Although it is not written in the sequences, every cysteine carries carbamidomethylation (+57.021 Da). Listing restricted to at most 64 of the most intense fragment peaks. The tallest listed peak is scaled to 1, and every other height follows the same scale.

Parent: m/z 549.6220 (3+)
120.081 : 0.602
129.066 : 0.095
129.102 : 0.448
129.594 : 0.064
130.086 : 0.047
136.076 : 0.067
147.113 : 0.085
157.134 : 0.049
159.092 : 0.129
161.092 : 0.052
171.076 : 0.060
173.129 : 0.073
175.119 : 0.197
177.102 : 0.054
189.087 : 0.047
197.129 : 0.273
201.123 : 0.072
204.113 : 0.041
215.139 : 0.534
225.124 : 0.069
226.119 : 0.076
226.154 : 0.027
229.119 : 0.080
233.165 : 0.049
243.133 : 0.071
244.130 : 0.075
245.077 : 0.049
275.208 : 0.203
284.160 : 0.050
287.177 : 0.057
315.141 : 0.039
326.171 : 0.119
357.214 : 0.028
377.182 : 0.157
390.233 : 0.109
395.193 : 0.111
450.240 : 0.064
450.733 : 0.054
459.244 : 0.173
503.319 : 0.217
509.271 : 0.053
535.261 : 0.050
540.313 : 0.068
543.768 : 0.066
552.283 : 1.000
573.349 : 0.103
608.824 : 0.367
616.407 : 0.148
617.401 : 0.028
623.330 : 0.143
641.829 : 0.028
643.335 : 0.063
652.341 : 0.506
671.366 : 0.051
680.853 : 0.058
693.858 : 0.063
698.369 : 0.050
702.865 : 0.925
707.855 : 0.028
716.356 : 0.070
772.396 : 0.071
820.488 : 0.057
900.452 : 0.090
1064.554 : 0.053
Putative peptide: EITSIWQTDELRR
Est. probability: 0.65
Alternatives: EITSLWQTDELRR, 0.35
Explained peaks for the leading candidate:
552.283 y8^2
702.865 y11^2
215.139 a2
652.341 y10^2
608.824 y9^2
175.119 y1
459.244 y7^2
159.092 immonium W
326.171 b3-H2O
573.349 y4
900.452 y7-NH3
173.129 internal-SI-CO
201.123 internal-SI
772.396 y6-NH3
243.133 b2
225.124 b2-H2O
543.768 y8-NH3^2
450.240 y7-H2O^2
693.858 y11-H2O^2
643.335 y10-H2O^2
171.076 internal-TS-H2O
287.177 y4^2
450.733 y7-NH3^2
161.092 internal-TS-CO
245.077 internal-DE
189.087 internal-TS

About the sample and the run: The sample: organism: Frankia alni; strain: ACN14a. Protein cleavage by trypsin. Which instrument? Q Exactive HF.